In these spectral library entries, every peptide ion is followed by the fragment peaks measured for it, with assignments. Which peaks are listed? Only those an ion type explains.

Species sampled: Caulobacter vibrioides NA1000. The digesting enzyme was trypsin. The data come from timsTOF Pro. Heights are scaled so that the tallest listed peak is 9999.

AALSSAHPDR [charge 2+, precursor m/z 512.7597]
298.147 ... 351 [y_5^2], 325.182 ... 276 [b_4-H2O], 343.194 ... 276 [b_4], 387.195 ... 2502 [y_3], 433.218 ... 380 [y_8-NH3^2],
483.251 ... 547 [b_6-H2O], 506.247 ... 224 [y_4-H2O], 507.230 ... 219 [y_4-NH3], 524.256 ... 3532 [y_4], 595.294 ... 1283 [y_5],
610.330 ... 587 [a_7], 638.324 ... 1122 [b_7], 682.328 ... 3215 [y_6], 751.340 ... 806 [y_7-H2O], 769.356 ... 9999 [y_7],
850.410 ... 1081 [b_9], 864.432 ... 426 [y_8-H2O], 882.441 ... 6279 [y_8], 953.468 ... 949 [y_9], 1024.510 ... 2417 [precursor]
Estimated confidence: 0.99